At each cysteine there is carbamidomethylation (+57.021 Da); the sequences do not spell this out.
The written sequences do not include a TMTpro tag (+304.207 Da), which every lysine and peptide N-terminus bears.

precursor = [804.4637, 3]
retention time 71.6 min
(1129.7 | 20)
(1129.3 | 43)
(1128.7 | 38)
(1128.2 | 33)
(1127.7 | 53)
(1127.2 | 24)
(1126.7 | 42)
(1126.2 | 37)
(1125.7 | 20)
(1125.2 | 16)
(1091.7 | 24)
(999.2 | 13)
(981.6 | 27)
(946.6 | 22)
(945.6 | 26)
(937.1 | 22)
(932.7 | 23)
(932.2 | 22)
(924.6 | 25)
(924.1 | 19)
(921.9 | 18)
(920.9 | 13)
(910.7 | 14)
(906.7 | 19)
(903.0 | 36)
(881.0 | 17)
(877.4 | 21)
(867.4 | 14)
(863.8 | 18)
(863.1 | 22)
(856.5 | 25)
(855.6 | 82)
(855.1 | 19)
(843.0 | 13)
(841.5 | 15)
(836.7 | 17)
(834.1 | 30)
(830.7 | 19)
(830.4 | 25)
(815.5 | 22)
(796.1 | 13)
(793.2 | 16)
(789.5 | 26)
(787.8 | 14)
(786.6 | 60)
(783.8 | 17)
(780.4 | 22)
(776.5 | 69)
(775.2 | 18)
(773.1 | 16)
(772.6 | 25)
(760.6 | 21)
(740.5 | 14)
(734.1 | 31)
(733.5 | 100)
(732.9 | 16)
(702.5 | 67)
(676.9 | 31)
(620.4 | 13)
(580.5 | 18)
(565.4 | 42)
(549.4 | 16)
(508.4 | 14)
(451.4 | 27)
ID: EDKEEILMLHNK (very high, 99%)
Mods: only the fixed ones
Formula: C88[13C]21H182N20[15N]6O31S
Monoisotopic mass: 2410.3712 Da
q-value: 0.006
Marked peaks:
451.4 → y1
549.4 → b2
565.4 → y2
620.4 → b5(2+)
676.9 → b6(2+)
702.5 → y3
733.5 → b7(2+)
815.5 → y4
855.6 → b9(2+)
924.1 → b10(2+)
932.2 → y10(2+)

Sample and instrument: Origin (species): Macaca mulatta. Peptides were produced with trypsin as the protease. Data acquired on Orbitrap Fusion. Low-resolution MS/MS; allow 0.5 m/z on fragment masses.